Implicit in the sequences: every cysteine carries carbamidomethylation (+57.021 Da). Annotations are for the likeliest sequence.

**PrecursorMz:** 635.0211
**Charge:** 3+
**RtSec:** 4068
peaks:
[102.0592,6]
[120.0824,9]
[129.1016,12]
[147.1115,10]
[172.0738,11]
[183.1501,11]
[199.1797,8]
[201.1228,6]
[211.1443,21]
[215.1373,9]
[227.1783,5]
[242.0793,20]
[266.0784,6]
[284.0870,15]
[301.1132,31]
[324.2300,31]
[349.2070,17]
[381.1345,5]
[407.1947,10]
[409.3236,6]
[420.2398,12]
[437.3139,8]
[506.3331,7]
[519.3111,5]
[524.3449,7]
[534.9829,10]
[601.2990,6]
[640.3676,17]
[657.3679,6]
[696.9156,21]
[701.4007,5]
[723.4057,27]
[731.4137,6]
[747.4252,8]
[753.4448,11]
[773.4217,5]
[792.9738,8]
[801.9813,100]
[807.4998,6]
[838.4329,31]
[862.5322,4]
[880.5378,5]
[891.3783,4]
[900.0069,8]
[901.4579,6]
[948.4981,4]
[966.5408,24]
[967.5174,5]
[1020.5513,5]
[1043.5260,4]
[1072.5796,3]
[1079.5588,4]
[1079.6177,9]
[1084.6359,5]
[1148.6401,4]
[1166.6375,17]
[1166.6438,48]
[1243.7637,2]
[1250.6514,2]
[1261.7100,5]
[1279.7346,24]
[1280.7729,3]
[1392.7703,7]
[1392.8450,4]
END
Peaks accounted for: imm. F = 120.0824; y1-18 = 129.1016; y1 = 147.1115; b2 = 172.0738; int. PI-28 = 183.1501; int. IL-28 = 199.1797; int. IS = 201.1228; int. PI = 211.1443; int. IL = 227.1783; b3-17 = 284.0870; b3 = 301.1132; int. PIL = 324.2300; y3 = 349.2070; b4-17 = 381.1345; y4 = 420.2398; int. PILI = 437.3139; y5 = 519.3111; int. PILIS = 524.3449; y12^2 = 640.3676; y13^2 = 696.9156; y7 = 723.4057; y14^2 = 753.4448; y15-18^2 = 792.9738; y15^2 = 801.9813; y8 = 838.4329; y9-18 = 948.4981; y9 = 966.5408; y10 = 1079.6177; y11-18 = 1148.6401; y11 = 1166.6438; y12-18 = 1261.7100; y12 = 1279.7346
Interpretation: NGEPILISLKDGFVATTK
Assignment confidence: 0.99
Competing matches: none in contention
Elemental formula: C86H143N21O27 | Theoretical neutral mass: 1902.0462 Da | Bond coverage: 14 of 17 | Neutral mass: 1902.041 Da

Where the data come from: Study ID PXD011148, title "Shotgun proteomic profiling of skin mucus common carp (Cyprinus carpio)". Derived from Cyprinus carpio. Experimental condition: material: skin mucus; treatment: non-exposed control; group: non-exposed control. Digestion was done with trypsin. The instrument in this experiment was TripleTOF 5600.